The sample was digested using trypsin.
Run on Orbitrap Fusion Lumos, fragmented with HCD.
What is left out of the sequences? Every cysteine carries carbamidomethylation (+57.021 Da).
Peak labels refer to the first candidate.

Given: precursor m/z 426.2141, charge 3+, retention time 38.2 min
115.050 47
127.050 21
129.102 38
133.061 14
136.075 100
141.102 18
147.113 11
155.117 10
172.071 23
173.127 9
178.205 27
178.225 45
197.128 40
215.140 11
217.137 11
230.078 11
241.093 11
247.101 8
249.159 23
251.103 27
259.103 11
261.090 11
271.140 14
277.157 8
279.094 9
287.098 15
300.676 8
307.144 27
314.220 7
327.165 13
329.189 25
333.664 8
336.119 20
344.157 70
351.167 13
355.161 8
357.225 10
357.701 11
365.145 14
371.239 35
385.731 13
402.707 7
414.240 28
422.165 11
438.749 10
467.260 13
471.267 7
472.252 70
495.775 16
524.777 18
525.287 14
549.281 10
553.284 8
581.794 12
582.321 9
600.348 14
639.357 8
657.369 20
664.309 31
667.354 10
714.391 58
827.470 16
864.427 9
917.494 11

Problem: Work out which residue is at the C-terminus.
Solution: It is glycine (G).

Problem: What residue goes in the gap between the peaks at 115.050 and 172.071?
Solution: The step is 57.021; glycine (G) has residue mass 57.021 and matches it.

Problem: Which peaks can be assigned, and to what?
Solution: 115.050 b2, 133.061 y2, 136.075 imm(Y), 172.071 b3, 230.078 int(GGD), 247.101 y4, 259.103 a4, 287.098 b4, 336.119 int(GDY), 344.157 y5, 357.701 y7(2+), 414.240 y8(2+), 472.252 y6, 495.775 y9(2+), 553.284 y10(2+), 581.794 y11(2+), 714.391 y7, 827.470 y8

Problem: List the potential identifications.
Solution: GGGDYLK[GG]KPGGGG, probability 95%

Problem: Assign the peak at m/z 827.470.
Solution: Identity of m/z 827.470: y8 - the last 8 residues (LKKPGGGG), charge 1+.

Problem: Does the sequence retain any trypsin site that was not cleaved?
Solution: Zero.